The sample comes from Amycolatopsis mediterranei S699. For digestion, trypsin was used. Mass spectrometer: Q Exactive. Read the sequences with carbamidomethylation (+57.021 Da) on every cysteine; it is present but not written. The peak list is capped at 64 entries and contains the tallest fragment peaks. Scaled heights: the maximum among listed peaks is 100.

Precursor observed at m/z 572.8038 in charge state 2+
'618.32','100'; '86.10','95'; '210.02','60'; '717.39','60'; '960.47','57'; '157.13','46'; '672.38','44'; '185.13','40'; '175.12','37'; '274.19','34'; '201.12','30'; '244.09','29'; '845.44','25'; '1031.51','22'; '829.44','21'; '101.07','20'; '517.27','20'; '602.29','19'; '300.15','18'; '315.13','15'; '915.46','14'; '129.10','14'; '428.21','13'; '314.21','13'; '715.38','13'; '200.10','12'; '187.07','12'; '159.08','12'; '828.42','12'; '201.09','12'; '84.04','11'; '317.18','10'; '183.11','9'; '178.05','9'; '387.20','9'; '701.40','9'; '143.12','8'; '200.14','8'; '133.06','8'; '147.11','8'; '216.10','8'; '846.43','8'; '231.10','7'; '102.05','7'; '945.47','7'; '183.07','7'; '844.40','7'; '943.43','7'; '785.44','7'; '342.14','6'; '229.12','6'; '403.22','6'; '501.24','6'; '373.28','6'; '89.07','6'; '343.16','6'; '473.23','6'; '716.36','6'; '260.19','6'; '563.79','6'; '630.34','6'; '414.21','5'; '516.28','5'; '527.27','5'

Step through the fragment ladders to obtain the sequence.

Precursor: m/z 572.8038; charge: 2+; neutral mass: 1143.593 Da.

The y-ion series, read from the C-terminus, with a start of 19.018 (water plus a proton):
y1 175.12: +156.10 = R
y2 274.19: +99.07 = V
y3 403.22: +129.03 = E
y4 517.27: +114.05 = N
y5 618.32: +101.05 = T
y6 717.39: +99.07 = V
y7 845.44: +128.05 = Q
y8 960.47: +115.03 = D
y9 1031.51: +71.04 = A
Step from the final y ion to the whole peptide (MH+): 113.09 = L/I

b ladder, starting at 1.007 for a proton, read from the N-terminus:
b2 185.13: +184.12 = a gap that could be A + L/I
b3 300.15: +115.02 = D
b4 428.21: +128.06 = Q

The matched peptide is LADQVTNEVR, calculated mass 1143.588 Da. These steps cannot tell L from I.

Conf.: confident, 99%
Marked peaks: 175.12 y1 +R; 274.19 y2 +V; 403.22 y3 +E; 517.27 y4 +N; 618.32 y5 +T; 717.39 y6 +V; 845.44 y7 +Q; 960.47 y8 +D; 1031.51 y9 +A; 185.13 b2 +LA; 300.15 b3 +D; 428.21 b4 +Q; 828.42 y7-NH3; 157.13 a2; 563.79 precursor-H2O^2+; 159.08 AD-CO internal; 183.11 VT-H2O internal; 187.07 AD internal; 201.12 VT internal; 216.10 TN internal; 229.12 EV internal; 244.09 DQ internal; 315.13 ADQ internal; 343.16 DQV internal; 84.04 immonium E-H2O; 86.10 immonium L/I; 101.07 immonium Q; 102.05 immonium E